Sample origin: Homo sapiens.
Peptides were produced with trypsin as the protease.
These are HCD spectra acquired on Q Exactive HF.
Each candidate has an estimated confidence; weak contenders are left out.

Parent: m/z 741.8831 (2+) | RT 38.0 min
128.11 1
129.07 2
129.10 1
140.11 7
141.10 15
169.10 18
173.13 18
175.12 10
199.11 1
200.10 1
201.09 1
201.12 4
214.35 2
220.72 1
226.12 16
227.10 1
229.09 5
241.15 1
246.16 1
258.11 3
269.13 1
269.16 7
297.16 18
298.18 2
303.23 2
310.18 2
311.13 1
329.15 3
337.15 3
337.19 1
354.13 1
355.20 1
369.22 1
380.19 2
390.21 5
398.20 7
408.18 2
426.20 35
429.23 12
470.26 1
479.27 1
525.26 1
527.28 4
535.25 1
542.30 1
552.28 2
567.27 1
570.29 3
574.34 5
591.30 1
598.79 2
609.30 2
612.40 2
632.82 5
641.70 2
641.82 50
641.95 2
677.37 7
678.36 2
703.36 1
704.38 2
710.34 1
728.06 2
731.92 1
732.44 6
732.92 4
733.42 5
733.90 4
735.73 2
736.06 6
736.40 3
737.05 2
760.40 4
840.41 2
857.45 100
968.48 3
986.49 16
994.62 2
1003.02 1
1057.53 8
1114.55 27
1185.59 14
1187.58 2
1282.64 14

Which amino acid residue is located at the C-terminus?
Arginine (R).

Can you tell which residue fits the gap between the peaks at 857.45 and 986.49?
Delta = 129.04; match: glutamate (E) (residue mass 129.04).

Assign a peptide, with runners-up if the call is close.
SIPAGAEPGEK[Propionyl]GSAR, probable, 90%

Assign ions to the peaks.
129.07 internal AG | 141.10 internal PA-CO | 169.10 internal PA | 173.13 a2 | 175.12 y1 | 200.10 internal AGA | 201.09 internal AE | 201.12 b2 | 226.12 internal PAG | 246.16 y2 | 258.11 internal GAE | 297.16 internal PAGA | 298.18 b3 | 329.15 internal AGAE | 390.21 y4 | 426.20 internal PAGAE | 429.23 y8++ | 479.27 b6-H2O | 525.26 internal PGEK[Propionyl]G | 574.34 y5 | 632.82 y13-H2O++ | 641.82 y13++ | 703.36 y6 | 760.40 y7 | 857.45 y8 | 968.48 y9-H2O | 986.49 y9 | 1057.53 y10 | 1114.55 y11 | 1185.59 y12 | 1282.64 y13

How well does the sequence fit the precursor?
The m/z calculates to 741.8810, so the error is +2.8 ppm.

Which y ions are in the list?
y1, y2, y4, y5, y6, y7, y8, y9, y10, y11, y12 and y13.

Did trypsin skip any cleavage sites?
No missed cleavages.